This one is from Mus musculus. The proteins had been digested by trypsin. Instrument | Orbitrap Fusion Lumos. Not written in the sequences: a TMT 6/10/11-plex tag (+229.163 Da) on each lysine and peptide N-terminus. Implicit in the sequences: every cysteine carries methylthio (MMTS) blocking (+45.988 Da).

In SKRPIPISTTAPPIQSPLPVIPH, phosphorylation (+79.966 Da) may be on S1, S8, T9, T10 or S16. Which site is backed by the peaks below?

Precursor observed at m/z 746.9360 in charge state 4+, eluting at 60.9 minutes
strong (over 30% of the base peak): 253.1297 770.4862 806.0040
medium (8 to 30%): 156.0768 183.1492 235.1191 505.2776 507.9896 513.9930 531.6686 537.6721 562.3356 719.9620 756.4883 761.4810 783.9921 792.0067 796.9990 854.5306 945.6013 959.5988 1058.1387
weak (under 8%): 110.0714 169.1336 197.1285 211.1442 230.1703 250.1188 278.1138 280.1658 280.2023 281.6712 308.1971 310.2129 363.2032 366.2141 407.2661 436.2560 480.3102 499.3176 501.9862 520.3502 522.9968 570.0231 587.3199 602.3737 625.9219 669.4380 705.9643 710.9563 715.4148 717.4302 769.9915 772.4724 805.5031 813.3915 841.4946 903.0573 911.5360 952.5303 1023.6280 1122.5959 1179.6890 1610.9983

Result: site S16, SKRPIPISTTAPPIQS[Phospho]PLPVIPH. The observation of b11+++ at 537.6721, b10++ at 770.4862 and b11++ at 806.0040 is consistent with S16 and inconsistent with T10. What is seen for b11+++ at 537.6721, b10++ at 770.4862 and b11++ at 806.0040 fits S16 and does not fit T9. Putting the modification on S16 matches b11+++ at 537.6721, b10++ at 770.4862 and b11++ at 806.0040; putting it on S8 does not.

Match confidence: very high, 99%
Ions assigned:
806.0040: b11++
253.1297: y2+
770.4862: b10++
235.1191: y2-H2O+
537.6721: b11+++
562.3356: y5+
156.0768: y1+
959.5988: b14++
761.4810: b10-H2O++
854.5306: b12++
796.9990: b11-H2O++
513.9930: b10+++
719.9620: b9++
1058.1387: b16-H3PO4++
183.1492: internal PI-CO
436.2560: internal PPIQ
570.0231: b12+++
197.1285: internal PV
169.1336: internal PV-CO
308.1971: internal PIP
366.2141: y3+
310.2129: internal LPV
1023.6280: b15++
281.6712: y5++
407.2661: internal PLPV
903.0573: b13++
110.0714: immonium H
520.3502: internal PLPVI
211.1442: internal PI
669.4380: b8++
772.4724: y7+
841.4946: y8-H3PO4+
1610.9983: b11+
911.5360: b21+++
1179.6890: y11-H3PO4+
230.1703: cleaved tag
602.3737: b13+++
625.9219: b7++
710.9563: b9-H2O++
480.3102: b9+++